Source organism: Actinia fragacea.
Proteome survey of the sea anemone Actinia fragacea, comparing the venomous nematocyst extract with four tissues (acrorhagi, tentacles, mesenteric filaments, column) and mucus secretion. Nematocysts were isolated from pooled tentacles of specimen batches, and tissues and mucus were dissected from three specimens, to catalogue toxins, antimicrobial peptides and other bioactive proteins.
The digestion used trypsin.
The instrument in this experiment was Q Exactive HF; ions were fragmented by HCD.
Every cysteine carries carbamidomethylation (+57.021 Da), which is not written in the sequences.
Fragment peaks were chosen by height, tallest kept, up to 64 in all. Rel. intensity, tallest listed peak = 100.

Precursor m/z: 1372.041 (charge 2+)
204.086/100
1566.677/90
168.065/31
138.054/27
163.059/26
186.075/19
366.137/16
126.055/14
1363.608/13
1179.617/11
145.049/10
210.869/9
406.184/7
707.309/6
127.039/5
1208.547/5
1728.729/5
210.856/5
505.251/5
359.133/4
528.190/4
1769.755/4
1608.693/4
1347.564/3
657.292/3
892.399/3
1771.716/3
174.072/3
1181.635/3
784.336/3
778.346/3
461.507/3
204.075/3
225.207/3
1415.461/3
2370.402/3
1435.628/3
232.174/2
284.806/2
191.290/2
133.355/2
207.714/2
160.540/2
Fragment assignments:
m/z 406.18: y3 +ACR
m/z 505.25: y4 +V
m/z 707.31: y6 +SD
m/z 778.35: y7 +A
m/z 359.13: b3 +GWD
m/z 657.29: b6 +INA
m/z 138.05: oxonium HexNAc fragment
m/z 168.07: oxonium HexNAc-2H2O
m/z 186.08: oxonium HexNAc-H2O
m/z 204.09: oxonium HexNAc
m/z 366.14: oxonium HexHexNAc
m/z 528.19: oxonium Hex2HexNAc
m/z 1363.61: Y0
m/z 1566.68: Y1
m/z 1769.76: Y2
Hits:
- GWDIN(+1378.48)ASDVACR selected as M+1 (90%)
Modified residues: an N-glycan of composition HexNAc2Hex6 on N5
Precursor neutral mass: 2742.067 Da (M+1 peak)
Residues the ladder does not order: G1-D3, I4-N5, S7-D8, A10-R12